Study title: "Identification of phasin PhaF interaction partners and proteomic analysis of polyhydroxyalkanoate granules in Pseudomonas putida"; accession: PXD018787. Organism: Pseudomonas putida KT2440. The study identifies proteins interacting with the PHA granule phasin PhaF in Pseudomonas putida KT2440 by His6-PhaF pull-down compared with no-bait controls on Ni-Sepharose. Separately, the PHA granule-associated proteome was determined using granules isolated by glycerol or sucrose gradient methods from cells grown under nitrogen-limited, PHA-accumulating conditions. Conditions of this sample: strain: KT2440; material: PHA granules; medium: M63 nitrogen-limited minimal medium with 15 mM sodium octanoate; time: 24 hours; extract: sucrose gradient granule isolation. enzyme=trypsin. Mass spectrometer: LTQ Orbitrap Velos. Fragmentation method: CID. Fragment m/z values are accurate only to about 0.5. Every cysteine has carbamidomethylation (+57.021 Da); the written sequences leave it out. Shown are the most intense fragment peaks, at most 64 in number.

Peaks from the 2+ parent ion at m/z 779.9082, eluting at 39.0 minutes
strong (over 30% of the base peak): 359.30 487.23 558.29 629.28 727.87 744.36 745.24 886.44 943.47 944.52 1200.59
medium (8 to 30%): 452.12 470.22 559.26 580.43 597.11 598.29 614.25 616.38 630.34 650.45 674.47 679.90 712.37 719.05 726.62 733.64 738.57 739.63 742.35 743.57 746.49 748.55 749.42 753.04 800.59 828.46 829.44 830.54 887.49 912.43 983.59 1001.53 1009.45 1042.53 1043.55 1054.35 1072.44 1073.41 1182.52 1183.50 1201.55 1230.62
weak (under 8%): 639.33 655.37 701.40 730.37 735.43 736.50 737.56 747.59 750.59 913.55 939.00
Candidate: SLQSTVGGSIAAQPSR, firm, 99%
Modifications: none
Molecular formula: C64H111N21O24
Calculated monoisotopic mass: 1557.8111 Da
Intensity explained: 60%
Protein match: Lipoprotein (PP_1325, Q88N87)
Position in protein: 440-455
Taxon: Pseudomonas putida
Measured neutral mass: 1557.802 Da
Stretches of unproven order: S4-T5, P14-R16
Peak assignments: 359.30 = y3 | 470.22 = y4-NH3 | 487.23 = y4 | 558.29 = y5 | 559.26 = y5 M+1 | 598.29 = b6-H2O | 616.38 = b6 | 629.28 = y6 | 630.34 = y6 M+1 | 655.37 = b7-H2O | 679.90 = y14(2+) | 712.37 = b8-H2O | 730.37 = b8 | 736.50 = y15(2+) | 742.35 = y7 | 829.44 = y8 | 830.54 = y8 M+1 | 886.44 = y9 | 887.49 = y9 M+1 | 912.43 = b10-H2O | 943.47 = y10 | 944.52 = y10 M+1 | 1001.53 = b11 | 1042.53 = y11 | 1043.55 = y11 M+1 | 1072.44 = b12 | 1073.41 = b12 M+1 | 1182.52 = b13-H2O | 1183.50 = b13-H2O M+1 | 1200.59 = b13 | 1201.55 = b13 M+1 | 1230.62 = y13